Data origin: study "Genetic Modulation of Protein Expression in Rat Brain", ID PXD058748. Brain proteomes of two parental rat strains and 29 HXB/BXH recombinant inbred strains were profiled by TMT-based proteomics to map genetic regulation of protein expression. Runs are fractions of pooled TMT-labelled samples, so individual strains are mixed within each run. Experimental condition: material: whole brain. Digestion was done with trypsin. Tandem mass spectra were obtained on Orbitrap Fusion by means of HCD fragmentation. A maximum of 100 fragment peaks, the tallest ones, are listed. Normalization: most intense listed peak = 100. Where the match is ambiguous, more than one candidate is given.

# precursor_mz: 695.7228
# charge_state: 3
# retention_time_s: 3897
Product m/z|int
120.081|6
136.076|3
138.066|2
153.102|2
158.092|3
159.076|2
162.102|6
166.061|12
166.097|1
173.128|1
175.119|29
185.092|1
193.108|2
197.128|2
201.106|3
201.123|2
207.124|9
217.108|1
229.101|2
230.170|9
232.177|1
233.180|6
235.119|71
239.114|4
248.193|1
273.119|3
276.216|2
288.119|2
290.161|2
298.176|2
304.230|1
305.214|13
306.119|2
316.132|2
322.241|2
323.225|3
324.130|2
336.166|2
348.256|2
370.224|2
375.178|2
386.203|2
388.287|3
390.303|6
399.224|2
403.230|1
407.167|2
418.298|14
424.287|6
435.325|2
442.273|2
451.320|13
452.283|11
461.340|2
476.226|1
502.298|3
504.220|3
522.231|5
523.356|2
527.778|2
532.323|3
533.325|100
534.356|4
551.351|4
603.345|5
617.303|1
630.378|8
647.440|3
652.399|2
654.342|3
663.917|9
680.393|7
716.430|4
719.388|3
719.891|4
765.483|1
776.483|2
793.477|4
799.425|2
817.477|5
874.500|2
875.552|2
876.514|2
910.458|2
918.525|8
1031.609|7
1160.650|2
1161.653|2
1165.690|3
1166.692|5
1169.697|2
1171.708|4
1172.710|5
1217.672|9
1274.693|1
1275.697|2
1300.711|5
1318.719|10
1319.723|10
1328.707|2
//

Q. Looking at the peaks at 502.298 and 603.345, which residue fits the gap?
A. Peak-to-peak difference 101.047; matches threonine (T), residue mass 101.048.

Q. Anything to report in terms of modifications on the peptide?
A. Yes, report a TMTpro tag on the N-terminus.

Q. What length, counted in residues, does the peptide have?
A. 16 residues.

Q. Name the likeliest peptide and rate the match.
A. [+304.2071]-LDPHTGELTTLTVLDR
Conf.: near certain, 99%

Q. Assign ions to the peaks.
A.
158.092  y1-NH3+
159.076  TG internal
173.128  TV-CO internal
175.119  y1+
201.123  TV internal
207.124  PH-CO internal
235.119  PH internal
239.114  HT internal
273.119  y2-NH3+
288.119  TGE internal
305.214  intact tag
336.166  PHT internal
386.203  y3-NH3+
390.303  a1+
403.230  y3+
418.298  b1+
502.298  y4+
522.231  PHTGE internal
527.778  b7++
533.325  b2+
603.345  y5+
630.378  b3+
716.430  y6+
719.388  y13-H2O++
719.891  y13-H2O++ 13C
817.477  y7+
918.525  y8+
1031.609  y9+
1160.650  y10+
1161.653  y10+ 13C
1217.672  y11+
1300.711  y12-H2O+
1318.719  y12+
1319.723  y12+ 13C

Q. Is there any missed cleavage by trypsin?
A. None were missed.

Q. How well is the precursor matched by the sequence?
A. Calc. m/z 695.7219, error +1.3 ppm.

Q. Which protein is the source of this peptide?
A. Protocadherin Fat 2 (Fat2, O88277), residues 3062 to 3077; the same sequence is also encoded elsewhere (other genes: 1).

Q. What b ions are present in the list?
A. b1, b2, b3 and b7.